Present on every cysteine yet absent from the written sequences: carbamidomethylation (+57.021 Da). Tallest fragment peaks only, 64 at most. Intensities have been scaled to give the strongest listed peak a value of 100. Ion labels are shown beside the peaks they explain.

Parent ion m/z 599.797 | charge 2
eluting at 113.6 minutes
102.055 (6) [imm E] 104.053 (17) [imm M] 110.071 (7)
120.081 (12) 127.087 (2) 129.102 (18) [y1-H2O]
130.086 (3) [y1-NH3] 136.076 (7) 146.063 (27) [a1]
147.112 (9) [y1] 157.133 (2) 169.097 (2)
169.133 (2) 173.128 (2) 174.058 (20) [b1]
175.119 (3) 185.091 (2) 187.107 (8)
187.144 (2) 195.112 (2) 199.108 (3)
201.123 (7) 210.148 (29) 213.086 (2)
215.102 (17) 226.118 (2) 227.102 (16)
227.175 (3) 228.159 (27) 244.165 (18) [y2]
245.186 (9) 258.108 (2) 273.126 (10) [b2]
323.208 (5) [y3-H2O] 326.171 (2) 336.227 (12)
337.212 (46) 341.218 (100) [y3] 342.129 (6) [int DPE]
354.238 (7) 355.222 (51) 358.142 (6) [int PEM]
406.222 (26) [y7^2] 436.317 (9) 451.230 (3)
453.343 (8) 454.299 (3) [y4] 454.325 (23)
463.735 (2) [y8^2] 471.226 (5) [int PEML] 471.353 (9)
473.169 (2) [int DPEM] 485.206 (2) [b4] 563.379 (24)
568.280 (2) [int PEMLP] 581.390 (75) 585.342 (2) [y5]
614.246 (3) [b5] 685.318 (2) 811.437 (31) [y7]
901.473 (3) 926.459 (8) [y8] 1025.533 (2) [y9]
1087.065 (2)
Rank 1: (+42.01)-MVDPEMLPPK
How sure: 99%
PTMs: acetylation on the N-terminus | Calculated monoisotopic mass: 1197.5774 Da | From protein: Microtubule-associated protein 1S (MAP1S, Q66K74) | Protein's organism: Homo sapiens | Neutral mass: 1197.579 Da

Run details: Source organism: Homo sapiens. Sample conditions: method: strong cation exchange fractionation; extract: strong cation exchange peptide fraction; fraction: SCX fraction 2. Fragmentation method: HCD.